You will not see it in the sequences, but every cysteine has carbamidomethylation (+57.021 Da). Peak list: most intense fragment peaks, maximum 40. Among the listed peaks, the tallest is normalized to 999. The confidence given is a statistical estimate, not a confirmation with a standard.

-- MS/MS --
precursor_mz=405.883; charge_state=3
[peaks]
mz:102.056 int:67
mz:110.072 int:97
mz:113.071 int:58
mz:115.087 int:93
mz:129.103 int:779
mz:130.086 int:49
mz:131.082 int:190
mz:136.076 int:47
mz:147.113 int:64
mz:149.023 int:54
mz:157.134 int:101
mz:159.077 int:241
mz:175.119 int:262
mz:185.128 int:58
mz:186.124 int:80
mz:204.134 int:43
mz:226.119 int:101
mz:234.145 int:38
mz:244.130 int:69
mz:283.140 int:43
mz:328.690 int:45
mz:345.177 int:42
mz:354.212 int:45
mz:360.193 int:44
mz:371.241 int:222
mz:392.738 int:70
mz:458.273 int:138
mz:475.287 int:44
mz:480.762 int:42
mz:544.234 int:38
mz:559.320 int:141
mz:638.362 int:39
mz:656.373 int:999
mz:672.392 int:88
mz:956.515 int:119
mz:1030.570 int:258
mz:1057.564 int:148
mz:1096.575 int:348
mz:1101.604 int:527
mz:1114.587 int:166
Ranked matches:
#1 TGTGDKPTSPVR (confidence 99%)
Modified residues: none | Formula: C50H86N16O19 | Explained intensity: 54% | Bonds covered: 9 of 11 | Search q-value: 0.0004 | From protein: Peptidyl-prolyl cis-trans isomerase (Tb07.26A24.370, Q57X93) | Organism: Trypanosoma brucei | Precursor neutral mass: 1214.627 Da | Stretches of unproven order: G4-D5, P10-V11
Peak annotations:
- a2, 131.082
- b2, 159.077
- y1, 175.119
- y3 2+, 186.124
- int DK, 244.130
- y6 2+, 328.690
- y3-NH3, 354.212
- y3, 371.241
- y7 2+, 392.738
- y4, 458.273
- y5, 559.320
- y6-H2O, 638.362
- y6, 656.373
- y9, 956.515
- y10, 1057.564
- y11-H2O, 1096.575
- y11, 1114.587

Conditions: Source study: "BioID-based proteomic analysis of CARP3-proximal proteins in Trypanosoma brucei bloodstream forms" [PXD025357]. Taxon: Trypanosoma brucei. The proteins had been digested by trypsin. Source instrument: Q Exactive. Processing: isotope clusters collapsed and converted to charge 1; other peaks left as measured.